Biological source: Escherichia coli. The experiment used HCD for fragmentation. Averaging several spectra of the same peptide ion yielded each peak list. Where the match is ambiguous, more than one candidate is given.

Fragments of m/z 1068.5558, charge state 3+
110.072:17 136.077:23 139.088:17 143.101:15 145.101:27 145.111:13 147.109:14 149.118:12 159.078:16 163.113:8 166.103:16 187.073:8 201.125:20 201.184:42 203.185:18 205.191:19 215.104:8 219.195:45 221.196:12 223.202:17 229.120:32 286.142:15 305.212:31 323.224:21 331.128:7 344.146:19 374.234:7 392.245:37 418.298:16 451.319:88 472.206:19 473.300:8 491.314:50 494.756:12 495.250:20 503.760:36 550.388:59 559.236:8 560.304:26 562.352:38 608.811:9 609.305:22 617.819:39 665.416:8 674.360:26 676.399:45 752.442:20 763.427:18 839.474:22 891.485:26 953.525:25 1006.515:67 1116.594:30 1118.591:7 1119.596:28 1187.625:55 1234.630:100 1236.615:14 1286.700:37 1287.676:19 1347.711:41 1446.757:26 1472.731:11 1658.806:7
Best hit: [+304.2054]-SVANSQDIDLVVN[+0.9840]AN[+0.9840]AVAYNSSDVK[+304.2054], probability 0.99
Intensity explained: 64%
Cleavages seen: 21 of 24
Fragment annotation: 451.319 y1; 550.388 y2; 665.416 y3; 752.442 y4; 839.474 y5; 953.525 y6; 1116.594 y7; 1187.625 y8; 1286.700 y9; 1658.806 y13; 392.245 b1; 491.314 b2; 562.352 b3; 676.399 b4; 763.427 b5; 891.485 b6; 1006.515 b7; 1119.596 b8; 1234.630 b9; 1347.711 b10; 1446.757 b11; 473.300 b2-H2O; 159.078 internal-N[+0.9840]A-CO; 187.073 internal-N[+0.9840]A; 201.125 internal-DI-CO; 215.104 internal-VN[+0.9840]; 229.120 internal-DI; 286.142 internal-VN[+0.9840]A; 331.128 internal-SQD; 344.146 internal-DID; 472.206 internal-QDID; 136.077 immonium Y; 305.212 whole tag